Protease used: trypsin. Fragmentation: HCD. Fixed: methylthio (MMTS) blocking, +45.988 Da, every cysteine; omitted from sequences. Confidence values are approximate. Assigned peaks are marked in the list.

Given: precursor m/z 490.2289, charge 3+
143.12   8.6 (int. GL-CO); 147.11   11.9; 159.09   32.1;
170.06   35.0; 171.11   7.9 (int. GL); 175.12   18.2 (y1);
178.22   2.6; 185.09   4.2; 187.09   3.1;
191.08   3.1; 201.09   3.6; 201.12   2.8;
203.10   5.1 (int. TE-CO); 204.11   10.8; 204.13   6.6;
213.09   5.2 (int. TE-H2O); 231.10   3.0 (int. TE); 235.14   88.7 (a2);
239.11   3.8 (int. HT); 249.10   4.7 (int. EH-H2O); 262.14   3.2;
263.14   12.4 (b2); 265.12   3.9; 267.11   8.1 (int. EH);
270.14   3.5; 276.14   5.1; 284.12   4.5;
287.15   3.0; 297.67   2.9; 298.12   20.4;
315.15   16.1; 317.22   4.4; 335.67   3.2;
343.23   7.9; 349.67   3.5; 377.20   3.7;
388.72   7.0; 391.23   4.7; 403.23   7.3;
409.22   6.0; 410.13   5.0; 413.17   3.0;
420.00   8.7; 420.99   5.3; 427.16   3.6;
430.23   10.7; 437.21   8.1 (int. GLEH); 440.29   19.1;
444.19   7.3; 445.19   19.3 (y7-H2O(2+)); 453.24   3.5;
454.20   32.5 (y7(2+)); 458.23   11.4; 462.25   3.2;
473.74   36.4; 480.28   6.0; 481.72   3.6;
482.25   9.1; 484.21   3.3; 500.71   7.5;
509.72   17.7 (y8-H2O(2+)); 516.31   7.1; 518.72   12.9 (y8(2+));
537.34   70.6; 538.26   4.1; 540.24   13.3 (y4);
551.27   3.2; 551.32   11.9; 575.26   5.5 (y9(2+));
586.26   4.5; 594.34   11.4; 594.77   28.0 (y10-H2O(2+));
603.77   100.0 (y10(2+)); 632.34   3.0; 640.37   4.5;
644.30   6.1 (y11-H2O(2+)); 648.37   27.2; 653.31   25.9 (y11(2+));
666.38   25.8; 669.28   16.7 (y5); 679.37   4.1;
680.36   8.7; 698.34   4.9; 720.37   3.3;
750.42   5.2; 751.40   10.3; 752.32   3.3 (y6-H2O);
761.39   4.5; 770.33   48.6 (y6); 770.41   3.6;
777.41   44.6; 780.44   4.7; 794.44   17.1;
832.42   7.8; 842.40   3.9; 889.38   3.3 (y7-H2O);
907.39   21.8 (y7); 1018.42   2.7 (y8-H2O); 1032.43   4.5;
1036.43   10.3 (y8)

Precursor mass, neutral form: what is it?
1467.665 Da, where the mass equals 3 times (m/z − 1.00728).

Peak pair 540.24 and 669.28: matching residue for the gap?
The spacing comes out at 129.04. That corresponds to glutamate (E), residue mass 129.04.

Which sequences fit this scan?
- YVGLEHTESYDR (99%)
Likely co-fragmented peptide: WQEPPPVK/2 at m/z 490.76, with y1 147.11, b2 315.15, y3 343.23, y4 440.29, b3 444.19, y5 537.34, y6 666.38, y7 794.44